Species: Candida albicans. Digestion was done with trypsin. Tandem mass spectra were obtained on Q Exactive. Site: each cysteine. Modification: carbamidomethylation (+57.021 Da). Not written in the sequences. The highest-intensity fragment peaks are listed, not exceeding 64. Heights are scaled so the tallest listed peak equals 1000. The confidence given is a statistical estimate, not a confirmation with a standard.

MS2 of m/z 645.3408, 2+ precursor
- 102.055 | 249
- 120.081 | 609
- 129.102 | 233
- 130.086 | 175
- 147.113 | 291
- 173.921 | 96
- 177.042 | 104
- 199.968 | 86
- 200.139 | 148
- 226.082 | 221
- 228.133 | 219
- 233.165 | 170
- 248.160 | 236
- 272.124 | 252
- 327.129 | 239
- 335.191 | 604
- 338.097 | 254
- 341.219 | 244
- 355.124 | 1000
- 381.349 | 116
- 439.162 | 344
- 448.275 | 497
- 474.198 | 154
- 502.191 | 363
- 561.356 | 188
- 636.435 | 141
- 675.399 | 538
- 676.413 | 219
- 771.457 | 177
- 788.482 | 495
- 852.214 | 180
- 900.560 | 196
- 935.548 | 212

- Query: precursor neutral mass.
  Computed: 1288.667 Da. Method: (m/z − 1.00728) × 2.

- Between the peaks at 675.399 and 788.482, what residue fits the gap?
  Difference 113.083, in line with leucine or isoleucine (L/I) (residue mass 113.084).

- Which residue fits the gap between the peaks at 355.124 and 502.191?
  The spacing of 147.067 matches phenylalanine (F), whose residue mass is 147.068.

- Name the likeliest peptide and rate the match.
  [Gln->pyro-Glu]-QNEFLNIISTK (0.99)

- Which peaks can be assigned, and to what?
  147.113 → y1+
248.160 → y2+
335.191 → y3+
448.275 → y4+
561.356 → y5+
675.399 → y6+
788.482 → y7+
935.548 → y8+
226.082 → b2+
355.124 → b3+
502.191 → b4+
129.102 → y1-H2O+
130.086 → y1-NH3+
771.457 → y7-NH3+
338.097 → b3-NH3+
327.129 → a3+
474.198 → a4+
200.139 → LN-CO internal
228.133 → LN internal
341.219 → LNI internal
102.055 → immonium E
120.081 → immonium F

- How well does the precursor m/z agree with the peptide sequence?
  Using the theoretical m/z of 645.3404, one obtains an error of +0.6 ppm.